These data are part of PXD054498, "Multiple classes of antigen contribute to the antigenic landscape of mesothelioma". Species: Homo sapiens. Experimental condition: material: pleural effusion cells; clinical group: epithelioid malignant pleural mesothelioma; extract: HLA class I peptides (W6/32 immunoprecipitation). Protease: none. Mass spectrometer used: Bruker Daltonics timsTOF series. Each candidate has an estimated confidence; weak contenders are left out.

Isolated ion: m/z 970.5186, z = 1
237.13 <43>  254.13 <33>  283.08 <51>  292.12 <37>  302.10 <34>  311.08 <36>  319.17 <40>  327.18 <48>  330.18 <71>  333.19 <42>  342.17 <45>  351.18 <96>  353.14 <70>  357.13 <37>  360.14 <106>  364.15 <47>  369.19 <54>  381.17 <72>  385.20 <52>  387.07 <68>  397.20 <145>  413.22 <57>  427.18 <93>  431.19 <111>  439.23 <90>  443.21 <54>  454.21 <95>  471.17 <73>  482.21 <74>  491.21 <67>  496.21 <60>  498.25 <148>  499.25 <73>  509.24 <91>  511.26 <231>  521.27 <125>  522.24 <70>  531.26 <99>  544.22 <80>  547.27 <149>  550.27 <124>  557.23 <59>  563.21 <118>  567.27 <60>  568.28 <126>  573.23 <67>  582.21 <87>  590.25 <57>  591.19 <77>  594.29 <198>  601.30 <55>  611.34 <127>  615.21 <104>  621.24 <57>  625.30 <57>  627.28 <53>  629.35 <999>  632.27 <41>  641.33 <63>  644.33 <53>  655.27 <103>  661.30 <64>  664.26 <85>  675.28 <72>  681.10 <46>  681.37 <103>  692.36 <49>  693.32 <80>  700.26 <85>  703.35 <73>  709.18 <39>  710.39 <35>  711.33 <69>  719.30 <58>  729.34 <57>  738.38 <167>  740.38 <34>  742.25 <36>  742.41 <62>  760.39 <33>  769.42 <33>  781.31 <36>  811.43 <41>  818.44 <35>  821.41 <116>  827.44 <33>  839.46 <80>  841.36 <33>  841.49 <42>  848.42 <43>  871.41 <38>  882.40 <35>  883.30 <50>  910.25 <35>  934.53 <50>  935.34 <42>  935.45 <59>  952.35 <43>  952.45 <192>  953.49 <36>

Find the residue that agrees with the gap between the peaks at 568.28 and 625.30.
The residue mass of glycine (G) is 57.02, which matches the gap of 57.02.

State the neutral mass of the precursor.
First m/z − 1.00728, then × 1: 969.511 Da.

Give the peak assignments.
{"629.35": "y6", "738.38": "b7", "498.25": "internal PEGLT", "611.34": "y6-H2O", "568.28": "b5", "550.27": "b5-H2O", "821.41": "b8-H2O", "439.23": "b4", "499.25": "internal PEGLT isotope", "625.30": "b6", "953.49": "precursor-NH3", "710.39": "a7"}

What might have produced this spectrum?
  MPIPEGLTL (almost certain)